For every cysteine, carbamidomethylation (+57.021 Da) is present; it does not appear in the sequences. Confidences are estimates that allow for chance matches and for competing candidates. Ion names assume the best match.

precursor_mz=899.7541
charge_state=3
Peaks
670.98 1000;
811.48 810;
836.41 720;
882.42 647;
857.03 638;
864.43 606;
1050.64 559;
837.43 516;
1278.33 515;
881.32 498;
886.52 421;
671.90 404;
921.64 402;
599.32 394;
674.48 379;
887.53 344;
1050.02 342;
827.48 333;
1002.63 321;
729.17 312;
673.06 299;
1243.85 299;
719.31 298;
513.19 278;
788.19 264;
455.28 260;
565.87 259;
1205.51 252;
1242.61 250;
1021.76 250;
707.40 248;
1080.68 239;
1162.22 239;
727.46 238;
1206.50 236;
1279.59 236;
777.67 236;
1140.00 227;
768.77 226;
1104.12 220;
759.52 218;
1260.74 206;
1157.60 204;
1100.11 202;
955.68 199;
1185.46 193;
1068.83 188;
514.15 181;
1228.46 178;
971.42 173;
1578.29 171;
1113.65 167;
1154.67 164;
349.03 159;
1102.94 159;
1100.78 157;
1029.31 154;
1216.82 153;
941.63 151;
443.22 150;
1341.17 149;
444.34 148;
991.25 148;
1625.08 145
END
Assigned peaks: 349.03 y3 +MAK, 674.48 y6 +PEV, 886.52 y8 +PD, 565.87 y10++ +ED, 1243.85 y11 +I, 670.98 y12++ +P, 857.03 y15++ +WAD, 921.64 y16++ +E, 971.42 y17++ +V, 1021.76 y18++ +T, 1050.02 y19++ +G, 1185.46 y22++ +GNV, 1278.33 y23++ +W, 599.32 b5, 1242.61 b11, 1113.65 y10-NH3, 1154.67 b10-NH3
Interpretation: [Carbamyl]-VWGNVGTVEWADPIEDPDPEVMAK, fairly confident
Modified residues: carbamylation on the N-terminus; Calculated monoisotopic mass: 2696.2428 Da; Mass error: -0.9 ppm; Matched intensity: 31%; Measured neutral mass: 2696.240 Da

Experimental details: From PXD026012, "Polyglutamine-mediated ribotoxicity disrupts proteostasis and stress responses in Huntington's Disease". Species in the dataset: Homo sapiens and Mus musculus. Conditions of this sample: method: CID, ion trap MS/MS peak list (MaxQuant). Proteins were digested with trypsin. The fragment scans are low resolution (about ±0.5 m/z).